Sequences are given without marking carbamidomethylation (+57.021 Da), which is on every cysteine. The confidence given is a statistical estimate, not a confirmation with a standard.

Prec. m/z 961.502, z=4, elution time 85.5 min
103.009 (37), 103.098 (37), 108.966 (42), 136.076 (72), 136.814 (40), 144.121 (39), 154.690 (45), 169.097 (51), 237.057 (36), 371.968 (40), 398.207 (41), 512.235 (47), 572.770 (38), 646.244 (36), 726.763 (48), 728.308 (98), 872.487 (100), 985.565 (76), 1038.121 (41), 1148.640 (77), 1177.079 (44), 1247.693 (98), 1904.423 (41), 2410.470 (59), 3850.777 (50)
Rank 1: KGSITSVQAIYVPADDLTDPAPATTFAHLDATTVLSR
Certainty: about even, 60%
Not ruled out: nothing close
Ions assigned: imm Y = 136.076, b2-NH3 = 169.097, internal PADDL = 512.235, b9 = 872.487, b10 = 985.565, b11 = 1148.640, b12 = 1247.693

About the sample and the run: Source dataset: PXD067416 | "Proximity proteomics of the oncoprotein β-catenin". The sample material stems from Homo sapiens. Proteins were cut into peptides with trypsin. Spectra were recorded on LTQ Orbitrap Velos using HCD fragmentation.